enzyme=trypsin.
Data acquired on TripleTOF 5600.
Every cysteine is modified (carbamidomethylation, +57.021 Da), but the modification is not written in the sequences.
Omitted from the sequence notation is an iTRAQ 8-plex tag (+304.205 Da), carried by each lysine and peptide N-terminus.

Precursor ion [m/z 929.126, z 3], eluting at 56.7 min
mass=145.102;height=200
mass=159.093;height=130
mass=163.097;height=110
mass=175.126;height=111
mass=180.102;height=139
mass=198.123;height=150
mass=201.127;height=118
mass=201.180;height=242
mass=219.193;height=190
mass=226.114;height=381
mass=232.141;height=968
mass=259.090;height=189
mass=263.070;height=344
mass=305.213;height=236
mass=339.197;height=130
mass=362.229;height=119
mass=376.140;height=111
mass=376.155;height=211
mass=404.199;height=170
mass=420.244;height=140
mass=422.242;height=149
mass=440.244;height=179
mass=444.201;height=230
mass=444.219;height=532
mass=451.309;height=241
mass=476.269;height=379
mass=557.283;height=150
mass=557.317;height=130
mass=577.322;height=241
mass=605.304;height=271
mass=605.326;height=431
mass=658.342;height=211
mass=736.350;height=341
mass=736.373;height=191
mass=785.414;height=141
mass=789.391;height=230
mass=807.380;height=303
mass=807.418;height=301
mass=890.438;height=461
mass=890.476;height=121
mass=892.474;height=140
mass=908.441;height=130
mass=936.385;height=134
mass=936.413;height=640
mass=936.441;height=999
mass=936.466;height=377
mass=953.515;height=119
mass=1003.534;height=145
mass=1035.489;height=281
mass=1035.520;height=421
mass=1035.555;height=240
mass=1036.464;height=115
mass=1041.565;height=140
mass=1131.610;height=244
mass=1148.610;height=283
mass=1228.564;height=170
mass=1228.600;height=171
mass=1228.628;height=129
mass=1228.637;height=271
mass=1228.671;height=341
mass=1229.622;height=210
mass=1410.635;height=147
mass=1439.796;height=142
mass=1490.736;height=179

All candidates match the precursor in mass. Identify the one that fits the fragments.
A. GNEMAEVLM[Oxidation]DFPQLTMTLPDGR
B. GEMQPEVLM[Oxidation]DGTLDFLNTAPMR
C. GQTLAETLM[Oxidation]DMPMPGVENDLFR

Candidate A: GNEMAEVLM[Oxidation]DFPQLTMTLPDGR. In terms of matched b and y ions, the counts are 16 for A, 1 for B and 1 for C.

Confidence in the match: 99%
Peak identities:
936.441	b6+
232.141	y2+
444.219	y4+
890.438	y8+
605.326	b3+
1035.520	b7+
476.269	b2+
263.070	int. M[Oxidation]D
736.350	b4+
1148.610	b8+
1228.637	y11+
577.322	a3+
305.213	tag ion
789.391	y7+
376.155	int. LM[Oxidation]D
658.342	y6+
1490.736	y13+
557.283	y10-H2O++
1410.635	b10+
1003.534	y9+
908.441	a6+
362.229	b1+